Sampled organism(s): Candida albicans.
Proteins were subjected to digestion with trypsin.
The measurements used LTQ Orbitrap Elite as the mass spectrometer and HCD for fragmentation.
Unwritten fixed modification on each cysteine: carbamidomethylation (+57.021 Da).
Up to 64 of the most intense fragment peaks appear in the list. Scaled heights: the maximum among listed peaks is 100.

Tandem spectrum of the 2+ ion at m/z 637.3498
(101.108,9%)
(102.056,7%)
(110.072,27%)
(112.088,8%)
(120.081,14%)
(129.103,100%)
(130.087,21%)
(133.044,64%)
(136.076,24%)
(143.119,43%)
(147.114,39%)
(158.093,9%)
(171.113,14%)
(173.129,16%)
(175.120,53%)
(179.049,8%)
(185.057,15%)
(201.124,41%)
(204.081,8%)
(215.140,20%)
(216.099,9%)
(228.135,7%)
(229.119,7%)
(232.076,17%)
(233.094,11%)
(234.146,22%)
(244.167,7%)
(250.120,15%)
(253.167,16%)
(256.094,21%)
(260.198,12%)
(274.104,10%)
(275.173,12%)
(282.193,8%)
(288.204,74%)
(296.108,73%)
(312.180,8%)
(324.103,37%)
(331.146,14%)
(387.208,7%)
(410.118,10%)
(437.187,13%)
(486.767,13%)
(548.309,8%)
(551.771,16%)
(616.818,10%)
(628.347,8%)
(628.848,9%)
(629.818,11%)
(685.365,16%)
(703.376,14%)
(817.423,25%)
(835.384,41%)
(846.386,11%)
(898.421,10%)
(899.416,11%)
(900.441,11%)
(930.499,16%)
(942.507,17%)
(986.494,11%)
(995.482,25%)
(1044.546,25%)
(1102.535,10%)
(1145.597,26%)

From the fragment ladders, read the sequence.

Precursor m/z = 637.3498, charge = 2+, neutral mass = 1272.685 Da.

With water plus a proton (19.018) as the starting point, the y ladder from the C-terminus reads:
y1 175.120: +156.102 = R
y2 288.204: +113.084 = L/I
y(n) 703.376: +415.172 = an unresolved gap
y(n) 817.423: +114.047 = N
y(n) 930.499: +113.076 = L/I
y(n) 1044.546: +114.047 = N
y(n) 1145.597: +101.051 = T
Subtract the last y ion from the whole peptide (MH+): 128.10 = K

Combined: KTNLN<gap 415.172>LR. These steps give only the mass of each gap. Leu and Ile weigh the same, so both are written L.

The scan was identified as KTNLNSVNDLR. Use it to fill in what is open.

SVND accounts for the 415.172 gap (calc. 415.170).
Peptide mass: 1272.679 Da (calculated).

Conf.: near certain
Peak annotations: y2 = 288.204; y1 = 175.120; y10 = 1145.597; y9 = 1044.546; y7 = 817.423; y6-18 = 685.365; y8 = 930.499; y6 = 703.376; b9 = 986.494; a1 = 101.108; precursor-18^2 13C = 628.848; y1-17 = 158.093; precursor-18^2 = 628.347; imm R-17 = 112.088
Probable co-eluting peptide: GLCGSIHSQVSK/2 at m/z 636.82, with y1 = 147.114; b2 = 171.113; y2 = 234.146; b3 = 331.146; y5 = 548.309; y9 = 942.507; y10 = 1102.535